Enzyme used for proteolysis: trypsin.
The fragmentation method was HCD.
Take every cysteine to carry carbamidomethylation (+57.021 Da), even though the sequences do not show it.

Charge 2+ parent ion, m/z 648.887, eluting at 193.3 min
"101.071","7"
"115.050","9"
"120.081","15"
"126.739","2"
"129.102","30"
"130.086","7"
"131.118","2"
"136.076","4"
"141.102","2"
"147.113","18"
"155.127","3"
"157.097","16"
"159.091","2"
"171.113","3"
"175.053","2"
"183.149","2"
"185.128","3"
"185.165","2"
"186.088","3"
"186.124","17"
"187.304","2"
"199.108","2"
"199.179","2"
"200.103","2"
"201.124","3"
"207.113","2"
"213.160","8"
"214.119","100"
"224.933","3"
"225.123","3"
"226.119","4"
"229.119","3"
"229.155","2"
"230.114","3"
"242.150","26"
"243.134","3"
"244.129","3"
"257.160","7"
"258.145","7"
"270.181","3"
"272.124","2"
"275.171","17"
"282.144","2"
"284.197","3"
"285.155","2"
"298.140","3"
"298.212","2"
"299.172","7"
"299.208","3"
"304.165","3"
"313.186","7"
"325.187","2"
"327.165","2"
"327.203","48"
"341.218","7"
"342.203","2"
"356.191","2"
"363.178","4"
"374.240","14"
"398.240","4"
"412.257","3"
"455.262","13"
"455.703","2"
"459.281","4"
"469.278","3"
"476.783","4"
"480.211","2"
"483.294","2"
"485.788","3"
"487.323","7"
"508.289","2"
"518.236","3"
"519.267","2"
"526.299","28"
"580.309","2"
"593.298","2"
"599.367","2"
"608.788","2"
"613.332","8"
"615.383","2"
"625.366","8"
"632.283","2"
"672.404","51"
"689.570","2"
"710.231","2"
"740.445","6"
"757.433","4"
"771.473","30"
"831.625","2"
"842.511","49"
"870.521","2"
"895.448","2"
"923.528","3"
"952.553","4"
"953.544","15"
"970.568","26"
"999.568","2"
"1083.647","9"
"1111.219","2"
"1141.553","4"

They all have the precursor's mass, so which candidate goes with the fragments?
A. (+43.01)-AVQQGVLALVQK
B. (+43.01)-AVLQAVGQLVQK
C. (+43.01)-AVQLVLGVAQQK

Option B: (+43.01)-AVLQAVGQLVQK.

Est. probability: 99%
What each peak is: 101.071 is imm Q; 115.050 is b1; 129.102 is y1-H2O; 130.086 is y1-NH3; 147.113 is y1; 157.097 is int VG; 171.113 is int AV; 185.165 is int VL-CO; 186.088 is int GQ; 186.124 is a2; 200.103 is int QA; 213.160 is int VL; 214.119 is b2; 242.150 is int LQ; 257.160 is y2-H2O; 258.145 is y2-NH3; 275.171 is y2; 285.155 is int VGQ; 299.172 is int QAV; 299.208 is a3; 313.186 is int LQA; 327.203 is b3; 341.218 is int VLQ; 356.191 is int QAVG; 374.240 is y3; 398.240 is int VGQL; 412.257 is int VLQA; 455.262 is b4; 469.278 is int QLVQ; 485.788 is y9^2; 487.323 is y4; 508.289 is b5-H2O; 526.299 is b5; 615.383 is y5; 625.366 is b6; 672.404 is y6; 771.473 is y7; 842.511 is y8; 923.528 is b9; 953.544 is y9-NH3; 970.568 is y9; 1083.647 is y10